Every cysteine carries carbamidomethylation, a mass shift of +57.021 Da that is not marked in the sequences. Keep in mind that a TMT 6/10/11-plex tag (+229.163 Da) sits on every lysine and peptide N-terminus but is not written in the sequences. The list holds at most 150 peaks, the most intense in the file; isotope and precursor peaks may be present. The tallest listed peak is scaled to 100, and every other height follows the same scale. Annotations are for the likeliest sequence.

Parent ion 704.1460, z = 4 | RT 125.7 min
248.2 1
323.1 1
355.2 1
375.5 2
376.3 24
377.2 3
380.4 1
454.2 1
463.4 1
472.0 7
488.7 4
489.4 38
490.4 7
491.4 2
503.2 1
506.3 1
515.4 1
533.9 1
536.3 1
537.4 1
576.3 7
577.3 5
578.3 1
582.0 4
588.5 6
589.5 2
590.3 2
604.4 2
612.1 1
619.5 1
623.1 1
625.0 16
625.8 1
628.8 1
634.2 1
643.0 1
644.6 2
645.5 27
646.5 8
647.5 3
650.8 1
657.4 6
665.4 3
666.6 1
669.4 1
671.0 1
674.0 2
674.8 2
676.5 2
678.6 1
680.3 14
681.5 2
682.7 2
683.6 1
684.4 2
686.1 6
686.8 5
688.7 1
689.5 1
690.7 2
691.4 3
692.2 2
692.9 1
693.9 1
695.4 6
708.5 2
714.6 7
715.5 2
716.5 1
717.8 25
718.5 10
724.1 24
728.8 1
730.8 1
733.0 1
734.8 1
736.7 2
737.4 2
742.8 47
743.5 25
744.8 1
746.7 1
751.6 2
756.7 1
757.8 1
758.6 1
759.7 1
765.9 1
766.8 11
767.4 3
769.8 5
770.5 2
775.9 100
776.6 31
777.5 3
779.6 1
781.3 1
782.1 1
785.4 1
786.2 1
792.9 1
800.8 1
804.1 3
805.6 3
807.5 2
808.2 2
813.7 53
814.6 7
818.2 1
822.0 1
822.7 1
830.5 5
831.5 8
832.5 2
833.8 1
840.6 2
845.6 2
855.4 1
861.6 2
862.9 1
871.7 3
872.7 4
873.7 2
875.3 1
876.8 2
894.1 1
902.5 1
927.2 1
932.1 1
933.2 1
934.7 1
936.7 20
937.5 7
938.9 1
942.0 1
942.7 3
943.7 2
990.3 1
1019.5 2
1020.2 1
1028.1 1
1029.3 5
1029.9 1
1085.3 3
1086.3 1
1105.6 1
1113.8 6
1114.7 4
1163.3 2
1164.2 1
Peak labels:
376.3 y1 +K
489.4 y2 +L
588.5 y3 +V
645.5 y4 +G
942.7 y7 +PSL
936.7 b11^2
625.0 b11^3
1085.3 b14^2 +PSL
724.1 b14^3
1113.8 b15^2 +G
742.8 b15^3
1163.3 b16^2 +V
775.9 b16^3
813.7 b17^3 +L
680.3 a3 or b13-18^3
377.2 y1 13C
490.4 y2 13C
589.5 y3 13C
646.5 y4 13C
943.7 y7 13C
Shortlist:
1) YEWKPHGAWEEPSLGVLK (0.99)
Calculated mass: 2812.5521 Da | Error: +1.0 ppm | Intensity explained: 53% | Bonds covered: 5 of 17 | Source protein: B-cell receptor CD22 (CD22, P20273) | Protein's organism: Homo sapiens | Observed mass: 2812.555 Da | Residues whose order the peaks leave open: Y1-E11, P12-L14

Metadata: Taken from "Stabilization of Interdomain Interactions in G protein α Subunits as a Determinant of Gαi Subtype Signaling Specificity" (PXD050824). Biological source: Homo sapiens. The peptides come from proteins digested with trypsin. The instrument was Orbitrap Fusion, and the fragmentation method was CID. The fragment scans are low resolution (about ±0.5 m/z).